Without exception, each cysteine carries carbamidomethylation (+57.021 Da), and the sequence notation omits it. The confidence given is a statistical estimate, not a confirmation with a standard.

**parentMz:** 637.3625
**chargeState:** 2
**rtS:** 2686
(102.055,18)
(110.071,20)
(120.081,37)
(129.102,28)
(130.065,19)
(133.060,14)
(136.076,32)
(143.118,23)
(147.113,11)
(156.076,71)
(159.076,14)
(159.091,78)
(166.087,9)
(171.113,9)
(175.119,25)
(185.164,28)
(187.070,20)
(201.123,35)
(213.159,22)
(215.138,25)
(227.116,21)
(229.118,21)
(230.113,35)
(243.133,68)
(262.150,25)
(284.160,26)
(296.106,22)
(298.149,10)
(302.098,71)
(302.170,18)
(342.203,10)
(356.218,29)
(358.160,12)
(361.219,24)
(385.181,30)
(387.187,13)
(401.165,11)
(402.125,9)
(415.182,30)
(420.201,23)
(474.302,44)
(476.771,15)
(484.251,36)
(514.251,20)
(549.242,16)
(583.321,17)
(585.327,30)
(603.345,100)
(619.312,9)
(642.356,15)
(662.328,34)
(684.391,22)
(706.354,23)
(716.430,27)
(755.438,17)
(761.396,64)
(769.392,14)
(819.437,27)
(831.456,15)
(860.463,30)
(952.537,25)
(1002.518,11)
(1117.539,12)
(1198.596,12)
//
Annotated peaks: E immonium (102.055), y1 (175.119), a2 (215.138), b2 (243.133), b3 (356.218), y6-CH4SO (642.356), y6 (706.354), y7-CH4SO (755.438), y7 (819.437)
Putative IDs:
1) IELVISSPLM(ox)R, probability 90%
Modifications: oxidation on M10 | Molecular formula: C56H100N14O17S | Theoretical neutral mass: 1272.7112 Da | Precursor error: -0.6 ppm | Explained intensity: 15% | Backbone bonds with an ion: 5 of 10 | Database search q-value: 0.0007 | Organism: Arabidopsis thaliana | Order not fixed by the main ion series: I1-E2, S6-M10
Apparently also in the isolation window: DADLVVLEGMGR, 2+, precursor 637.82. Ions: b2 (187.070), b3 (302.098), b4 (415.182), y4 (420.201), b5 (514.251), y5 (549.242), y6 (662.328), y7 (761.396), y8 (860.463)

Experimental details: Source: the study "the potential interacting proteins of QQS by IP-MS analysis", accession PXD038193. The analysed material came from Arabidopsis thaliana. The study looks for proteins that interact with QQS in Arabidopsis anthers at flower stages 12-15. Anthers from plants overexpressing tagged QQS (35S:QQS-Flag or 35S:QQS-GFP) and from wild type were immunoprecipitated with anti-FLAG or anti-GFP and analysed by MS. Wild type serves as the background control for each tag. Experimental condition: material: anthers; time: flower stage 12-15; genotype: QQS overexpression (35S:QQS-GFP); extract: anti-GFP immunoprecipitation. Digest: trypsin. The measurements used LTQ as the mass spectrometer and HCD for fragmentation.